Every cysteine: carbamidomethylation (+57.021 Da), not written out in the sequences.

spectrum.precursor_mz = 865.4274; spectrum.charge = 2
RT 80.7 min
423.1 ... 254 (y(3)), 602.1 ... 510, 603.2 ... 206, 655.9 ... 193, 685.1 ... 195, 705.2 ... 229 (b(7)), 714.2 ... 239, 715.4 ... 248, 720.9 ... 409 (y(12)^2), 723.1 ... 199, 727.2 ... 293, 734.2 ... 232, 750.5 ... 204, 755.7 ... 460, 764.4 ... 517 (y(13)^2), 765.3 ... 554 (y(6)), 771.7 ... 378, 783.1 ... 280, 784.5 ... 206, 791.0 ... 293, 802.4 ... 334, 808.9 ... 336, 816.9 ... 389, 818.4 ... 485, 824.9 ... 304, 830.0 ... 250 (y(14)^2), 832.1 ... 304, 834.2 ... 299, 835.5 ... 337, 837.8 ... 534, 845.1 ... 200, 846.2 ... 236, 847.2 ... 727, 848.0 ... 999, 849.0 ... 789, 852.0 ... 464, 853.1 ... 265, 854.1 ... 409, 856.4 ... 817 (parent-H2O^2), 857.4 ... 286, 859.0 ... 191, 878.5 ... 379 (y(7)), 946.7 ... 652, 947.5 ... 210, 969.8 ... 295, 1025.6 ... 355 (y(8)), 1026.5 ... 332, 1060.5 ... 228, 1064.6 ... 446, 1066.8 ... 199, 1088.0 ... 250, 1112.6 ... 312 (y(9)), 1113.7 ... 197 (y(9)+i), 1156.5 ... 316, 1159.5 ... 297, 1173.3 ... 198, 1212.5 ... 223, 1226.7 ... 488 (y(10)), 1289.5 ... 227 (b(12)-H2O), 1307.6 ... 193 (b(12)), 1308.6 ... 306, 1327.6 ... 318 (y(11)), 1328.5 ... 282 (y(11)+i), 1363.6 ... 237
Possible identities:
#1 AMSITNSFINDIFEK: very high, 99%
PTMs: none
Elemental formula: C77H120N18O25S
Cleavages seen: 10 of 14
Precursor neutral mass: 1728.840 Da

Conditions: The protease here was trypsin. MS/MS fragmentation: CID. Low-resolution MS/MS; allow 0.5 m/z on fragment masses.